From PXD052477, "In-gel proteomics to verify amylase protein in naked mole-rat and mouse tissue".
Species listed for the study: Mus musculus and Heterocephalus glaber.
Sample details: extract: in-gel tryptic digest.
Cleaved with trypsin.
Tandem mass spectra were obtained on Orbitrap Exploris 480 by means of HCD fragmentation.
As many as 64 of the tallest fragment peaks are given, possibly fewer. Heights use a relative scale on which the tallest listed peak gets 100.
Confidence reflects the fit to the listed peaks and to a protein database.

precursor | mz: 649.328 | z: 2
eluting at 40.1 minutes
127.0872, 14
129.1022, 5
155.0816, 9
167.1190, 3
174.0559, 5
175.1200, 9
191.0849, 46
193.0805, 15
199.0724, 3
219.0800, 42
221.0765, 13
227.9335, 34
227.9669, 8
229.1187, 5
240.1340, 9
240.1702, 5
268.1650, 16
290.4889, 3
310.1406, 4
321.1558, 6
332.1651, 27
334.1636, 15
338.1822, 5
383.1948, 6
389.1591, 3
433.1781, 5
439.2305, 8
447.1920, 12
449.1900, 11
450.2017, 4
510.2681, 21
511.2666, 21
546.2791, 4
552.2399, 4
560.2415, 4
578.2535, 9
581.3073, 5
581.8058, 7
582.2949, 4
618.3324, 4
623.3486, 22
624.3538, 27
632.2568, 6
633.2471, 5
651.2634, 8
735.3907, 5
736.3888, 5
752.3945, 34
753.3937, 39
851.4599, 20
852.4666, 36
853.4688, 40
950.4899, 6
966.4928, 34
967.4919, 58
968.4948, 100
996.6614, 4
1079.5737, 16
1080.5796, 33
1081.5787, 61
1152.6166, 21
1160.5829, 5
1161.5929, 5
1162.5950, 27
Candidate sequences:
  M[Oxidation]ALDVEIATYR, 0.99
PTMs: oxidation on M1
Explained intensity: 32%
Backbone bonds with an ion: 9 of 10
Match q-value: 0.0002
Annotated peaks: a2 (191.08), b2 (219.08), y8 (966.49), y6 (752.39), b3 (332.17), y5 (623.35), y4 (510.27), y7 (851.46), b3-CH4SO (268.17), y9 (1079.57), b4 (447.19), y1 (175.12), b2-CH4SO (155.08), y3 (439.23), b4-CH4SO (383.19), y2-NH3 (321.16), y2 (338.18)